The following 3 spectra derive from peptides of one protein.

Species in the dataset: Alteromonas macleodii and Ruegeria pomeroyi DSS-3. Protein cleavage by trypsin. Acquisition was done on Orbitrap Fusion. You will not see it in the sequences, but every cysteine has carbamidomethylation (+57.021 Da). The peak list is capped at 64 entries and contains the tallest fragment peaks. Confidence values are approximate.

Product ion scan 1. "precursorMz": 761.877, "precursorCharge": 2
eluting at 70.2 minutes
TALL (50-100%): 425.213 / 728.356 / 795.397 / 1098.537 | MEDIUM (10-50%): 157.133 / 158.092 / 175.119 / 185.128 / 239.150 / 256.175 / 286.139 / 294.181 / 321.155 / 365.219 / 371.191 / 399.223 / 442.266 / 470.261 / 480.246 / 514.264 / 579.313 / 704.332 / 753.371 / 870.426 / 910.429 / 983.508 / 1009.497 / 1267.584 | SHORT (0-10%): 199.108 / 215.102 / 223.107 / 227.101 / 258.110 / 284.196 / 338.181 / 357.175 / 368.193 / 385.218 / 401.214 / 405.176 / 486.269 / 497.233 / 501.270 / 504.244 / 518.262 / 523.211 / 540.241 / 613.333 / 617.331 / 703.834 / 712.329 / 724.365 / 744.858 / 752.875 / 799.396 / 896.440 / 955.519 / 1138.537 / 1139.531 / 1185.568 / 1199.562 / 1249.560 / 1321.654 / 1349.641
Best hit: VREEVDAALDSYR (confidence 99%)
Fragment annotation:
175.119  y1
338.181  y2
425.213  y3
540.241  y4
724.365  y6
795.397  y7
910.429  y8
1009.497  y9
1138.537  y10
1267.584  y11
256.175  b2
385.218  b3
514.264  b4
613.333  b5
728.356  b6
799.396  b7
870.426  b8
983.508  b9
1098.537  b10
1185.568  b11
158.092  y1-NH3
321.155  y2-NH3
523.211  y4-NH3
1249.560  y11-H2O
703.834  y12-NH3²⁺
239.150  b2-NH3
368.193  b3-NH3
497.233  b4-NH3
486.269  a4
955.519  a9
752.875  parent-H2O²⁺
753.371  parent-NH3²⁺
157.133  internal AL-CO
185.128  internal AL
215.102  internal VD
258.110  internal DAA
286.139  internal VDA
357.175  internal VDAA
371.191  internal DAAL
704.332  y12-NH3²⁺ M+1
1139.531  y10 M+1

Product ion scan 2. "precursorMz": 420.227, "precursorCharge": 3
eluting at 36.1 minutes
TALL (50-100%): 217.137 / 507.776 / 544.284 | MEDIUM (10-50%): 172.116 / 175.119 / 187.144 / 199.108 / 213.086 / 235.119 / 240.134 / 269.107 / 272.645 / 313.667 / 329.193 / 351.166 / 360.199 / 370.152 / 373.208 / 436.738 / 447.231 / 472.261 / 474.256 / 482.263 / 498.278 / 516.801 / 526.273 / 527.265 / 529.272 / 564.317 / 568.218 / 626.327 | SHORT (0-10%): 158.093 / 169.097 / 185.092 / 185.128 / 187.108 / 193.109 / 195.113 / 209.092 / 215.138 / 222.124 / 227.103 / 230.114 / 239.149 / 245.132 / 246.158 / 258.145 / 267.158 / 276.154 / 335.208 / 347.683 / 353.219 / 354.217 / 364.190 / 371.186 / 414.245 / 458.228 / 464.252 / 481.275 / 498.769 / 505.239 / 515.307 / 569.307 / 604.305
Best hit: MLAATQQPSRR (confidence 99%)
Fragment annotation:
175.119  y1
515.307  y4
436.738  y7²⁺
472.261  y8²⁺
507.776  y9²⁺
564.317  y10²⁺
245.132  b2
158.093  y1-NH3
498.278  y4-NH3
498.769  y9-H2O²⁺
217.137  a2

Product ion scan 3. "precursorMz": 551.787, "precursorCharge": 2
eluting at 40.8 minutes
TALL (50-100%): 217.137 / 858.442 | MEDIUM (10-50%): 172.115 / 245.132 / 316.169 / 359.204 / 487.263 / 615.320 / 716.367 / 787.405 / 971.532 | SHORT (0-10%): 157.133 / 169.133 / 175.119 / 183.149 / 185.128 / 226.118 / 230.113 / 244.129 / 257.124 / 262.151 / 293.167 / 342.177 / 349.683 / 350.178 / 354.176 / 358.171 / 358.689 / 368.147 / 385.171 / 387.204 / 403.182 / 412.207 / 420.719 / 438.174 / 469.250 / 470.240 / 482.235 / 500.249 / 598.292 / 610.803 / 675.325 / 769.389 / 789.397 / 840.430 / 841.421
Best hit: MLAATQQPSR (confidence 99%)
Fragment annotation:
175.119  y1
262.151  y2
359.204  y3
487.263  y4
615.320  y5
716.367  y6
358.689  y6²⁺
787.405  y7
858.442  y8
971.532  y9
245.132  b2
316.169  b3
387.204  b4
841.421  b8
342.177  y3-NH3
469.250  y4-H2O
349.683  y6-H2O²⁺
350.178  y6-NH3²⁺
769.389  y7-H2O
840.430  y8-H2O
420.719  y8-H2O²⁺
470.240  b5-H2O
217.137  a2
157.133  internal LA-CO
185.128  internal LA
226.118  internal QP
230.113  internal TQ
244.129  internal AAT
257.124  internal QQ
354.176  internal QQP
358.171  internal TQQ

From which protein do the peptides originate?
Valine--tRNA ligase (valS, Q5LP30, Ruegeria pomeroyi).

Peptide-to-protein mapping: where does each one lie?
MLAATQQPSR (96-105), MLAATQQPSRR (96-106), VREEVDAALDSYR (757-769).

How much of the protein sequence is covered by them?
Out of 1020 residues, 24; that is 2%.